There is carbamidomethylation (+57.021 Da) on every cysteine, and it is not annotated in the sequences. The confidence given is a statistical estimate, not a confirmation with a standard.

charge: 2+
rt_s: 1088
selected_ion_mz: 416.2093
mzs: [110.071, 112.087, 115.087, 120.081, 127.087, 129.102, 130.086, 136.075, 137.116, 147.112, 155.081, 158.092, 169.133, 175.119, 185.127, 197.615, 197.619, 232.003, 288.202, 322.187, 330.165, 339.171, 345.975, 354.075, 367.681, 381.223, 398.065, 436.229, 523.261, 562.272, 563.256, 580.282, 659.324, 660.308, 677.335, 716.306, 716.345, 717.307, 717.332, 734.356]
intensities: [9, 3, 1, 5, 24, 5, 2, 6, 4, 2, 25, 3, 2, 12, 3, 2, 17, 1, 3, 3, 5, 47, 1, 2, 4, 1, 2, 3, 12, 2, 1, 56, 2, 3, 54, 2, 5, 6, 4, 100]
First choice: PGPGSNFR
Reliability: high
PTMs: none
Formula: C36H54N12O11
Precursor mass error: +0.7 ppm
Matched intensity: 84%
Measured neutral mass: 830.404 Da
Residues whose order the peaks leave open: none
Fragment matches:
y1: 175.12
y2: 322.19
y3: 436.23
y4: 523.26
y5: 580.28
y6: 677.34
y6^2: 339.17
y7: 734.36
y7^2: 367.68
b2: 155.08
y1-NH3: 158.09
y5-H2O: 562.27
y5-NH3: 563.26
y6-H2O: 659.32
y6-NH3: 660.31
y6-H2O^2: 330.17
y7-H2O: 716.35
y7-NH3: 717.33
a2: 127.09
immonium R-NH3: 112.09
immonium F: 120.08

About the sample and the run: Source species: Homo sapiens. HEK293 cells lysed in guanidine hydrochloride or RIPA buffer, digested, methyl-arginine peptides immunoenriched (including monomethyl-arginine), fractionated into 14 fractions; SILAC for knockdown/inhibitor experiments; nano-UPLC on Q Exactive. Note that fragmentation was by HCD.